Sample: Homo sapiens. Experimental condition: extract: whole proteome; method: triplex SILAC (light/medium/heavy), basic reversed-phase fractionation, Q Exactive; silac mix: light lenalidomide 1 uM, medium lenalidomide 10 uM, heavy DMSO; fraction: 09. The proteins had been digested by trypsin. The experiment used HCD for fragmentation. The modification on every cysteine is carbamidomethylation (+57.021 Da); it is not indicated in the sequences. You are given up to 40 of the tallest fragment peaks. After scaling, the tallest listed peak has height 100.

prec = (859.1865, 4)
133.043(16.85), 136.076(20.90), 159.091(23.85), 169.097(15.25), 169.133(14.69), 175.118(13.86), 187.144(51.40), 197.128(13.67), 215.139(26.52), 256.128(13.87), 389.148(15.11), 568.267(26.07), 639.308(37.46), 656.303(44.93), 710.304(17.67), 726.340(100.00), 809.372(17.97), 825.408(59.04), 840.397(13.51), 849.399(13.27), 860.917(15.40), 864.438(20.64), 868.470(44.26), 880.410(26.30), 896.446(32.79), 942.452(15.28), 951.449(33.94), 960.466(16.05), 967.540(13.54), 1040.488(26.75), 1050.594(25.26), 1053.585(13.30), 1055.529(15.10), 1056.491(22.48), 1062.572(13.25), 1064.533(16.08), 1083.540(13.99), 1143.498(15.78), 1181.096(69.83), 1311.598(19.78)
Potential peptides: {"TLSADASVNTLPVVVSREPSVPASCAVSATYER": "probable"}
Precursor mass error: -0.8 ppm
Intensity explained: 61%
Taxon: Homo sapiens
Measured neutral mass: 3432.717 Da
Interpreted peaks: Imm-C(cam) 133.043; Imm-Y 136.076; internal-PA 169.097; y1 175.118; a2 187.144; b2-H2O 197.128; b2 215.139; internal-PAS 256.128; y4 568.267; y5 639.308; y12(2+) 656.303; y6 726.340; y7 825.408; y8 896.446; b10-H2O 942.452; b10 960.466; b11-H2O 1055.529; y10 1143.498; y22(2+) 1181.096; y12 1311.598